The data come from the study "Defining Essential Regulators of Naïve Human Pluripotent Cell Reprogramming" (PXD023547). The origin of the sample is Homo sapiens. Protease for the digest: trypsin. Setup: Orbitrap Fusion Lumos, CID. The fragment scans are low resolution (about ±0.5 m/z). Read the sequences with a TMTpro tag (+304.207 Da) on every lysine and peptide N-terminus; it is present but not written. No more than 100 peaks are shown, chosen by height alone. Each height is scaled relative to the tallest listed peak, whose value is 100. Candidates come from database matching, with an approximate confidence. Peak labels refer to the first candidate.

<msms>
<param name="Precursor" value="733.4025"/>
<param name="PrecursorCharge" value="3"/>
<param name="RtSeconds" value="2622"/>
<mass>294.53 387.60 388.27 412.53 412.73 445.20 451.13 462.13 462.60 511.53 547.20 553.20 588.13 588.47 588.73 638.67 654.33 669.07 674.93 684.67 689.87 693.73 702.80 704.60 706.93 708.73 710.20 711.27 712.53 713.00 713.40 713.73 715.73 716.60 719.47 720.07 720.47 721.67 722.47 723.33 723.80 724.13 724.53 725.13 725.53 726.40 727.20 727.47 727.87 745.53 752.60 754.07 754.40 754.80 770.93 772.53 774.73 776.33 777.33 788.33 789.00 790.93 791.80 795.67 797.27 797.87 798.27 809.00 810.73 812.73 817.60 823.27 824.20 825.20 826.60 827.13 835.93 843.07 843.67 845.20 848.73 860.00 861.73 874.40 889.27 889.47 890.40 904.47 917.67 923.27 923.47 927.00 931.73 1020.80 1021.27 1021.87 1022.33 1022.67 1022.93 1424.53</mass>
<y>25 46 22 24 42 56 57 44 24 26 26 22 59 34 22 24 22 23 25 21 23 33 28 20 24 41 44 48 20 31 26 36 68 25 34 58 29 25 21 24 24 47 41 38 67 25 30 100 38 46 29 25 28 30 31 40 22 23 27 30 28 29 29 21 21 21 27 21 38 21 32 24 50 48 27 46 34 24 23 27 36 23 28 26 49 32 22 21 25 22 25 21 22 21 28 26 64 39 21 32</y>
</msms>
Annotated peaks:
451.13,y1 +K
588.13,y2 +H
294.53,y2++
387.60,y4++ +SV
889.27,y5 +N(deam)
445.20,y5++
553.20,y7++ +SE
588.47,y8++ +A
638.67,y9++ +V
824.20,b5
923.27,b6 +V
1022.33,b7 +V
511.53,b7++
547.20,b8++ +A
1424.53,b11 +SEN(deam)
713.00,b11++
874.40,b14++ +SVH
727.47,parent-H2O+++
Proposed peptides: {"GYAEVVVASEN(deam)SVHK": "98%"}
Mods: deamidation on N11
Molecular formula: C85[13C]14H158N20[15N]4O31
Calculated mass: 2197.1876 Da
Intensity explained: 23%
Backbone bonds with an ion: 8 of 14
Source protein: Cleavage and polyadenylation specificity factor subunit 7 (CPSF7, Q8N684)
Taxon: Homo sapiens
Observed mass: 2197.186 Da
Stretches of unproven order: G1-V5, S9-E10, S12-V13